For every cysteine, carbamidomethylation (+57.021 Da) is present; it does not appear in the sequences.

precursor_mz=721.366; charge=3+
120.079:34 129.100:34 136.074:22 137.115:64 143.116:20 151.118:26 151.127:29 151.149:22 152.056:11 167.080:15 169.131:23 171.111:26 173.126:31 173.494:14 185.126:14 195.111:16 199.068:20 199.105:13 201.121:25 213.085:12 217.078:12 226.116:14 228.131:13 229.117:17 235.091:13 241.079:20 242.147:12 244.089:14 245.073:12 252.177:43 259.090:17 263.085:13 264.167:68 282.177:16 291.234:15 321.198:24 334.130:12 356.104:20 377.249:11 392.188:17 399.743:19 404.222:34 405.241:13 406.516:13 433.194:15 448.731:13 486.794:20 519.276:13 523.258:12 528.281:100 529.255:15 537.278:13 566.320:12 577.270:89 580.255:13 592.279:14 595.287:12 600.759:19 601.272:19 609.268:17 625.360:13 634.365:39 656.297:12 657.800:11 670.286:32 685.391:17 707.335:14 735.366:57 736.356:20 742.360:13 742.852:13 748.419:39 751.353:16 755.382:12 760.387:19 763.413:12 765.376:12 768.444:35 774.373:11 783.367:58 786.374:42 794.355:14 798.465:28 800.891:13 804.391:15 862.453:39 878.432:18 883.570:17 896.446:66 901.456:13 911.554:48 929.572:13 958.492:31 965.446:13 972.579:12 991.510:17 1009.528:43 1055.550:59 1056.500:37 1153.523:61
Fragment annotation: {"137.12": "y(1)-18", "185.13": "AL internal", "195.11": "PP internal", "252.18": "y(2)", "264.17": "b(2)", "282.18": "PAL internal", "321.20": "y(3)-98", "392.19": "b(7)^2+", "399.74": "b(8)-98^2+", "404.22": "b(4)-98", "448.73": "b(8)^2+", "528.28": "y(9)-98^2+", "537.28": "y(4)-18", "577.27": "y(9)^2+", "670.29": "b(6)", "685.39": "b(7)-98", "735.37": "PPCMLK(+8.01) internal", "755.38": "a(7)", "783.37": "b(7)", "798.47": "b(8)-98", "804.39": "b(14)^2+", "878.43": "b(8)-18", "896.45": "b(8)", "911.55": "b(9)-98", "958.49": "y(8)-98", "991.51": "b(9)-18", "1009.53": "b(9)", "1055.55": "y(9)-98", "1056.50": "y(8)", "1153.52": "y(9)"}
Top hit: R(+10.01)PAS(+79.97)PALLLPPCMLK(+8.01)S(+79.97)PK(+8.01)
Est. probability: 0.98
Alternatives: none in contention
Formula: C71[13C]18H156N16[15N]8O28P2S2
Source protein: Transcription factor IIIB 50 kDa subunit (BRF2, Q9HAW0)
Taxon: Homo sapiens
Order not shown by the fragments: R1-P2, A3-A6, P11-L14, K15-S16, P17-K18

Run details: The sample was obtained from Homo sapiens. Instrument | Orbitrap Fusion.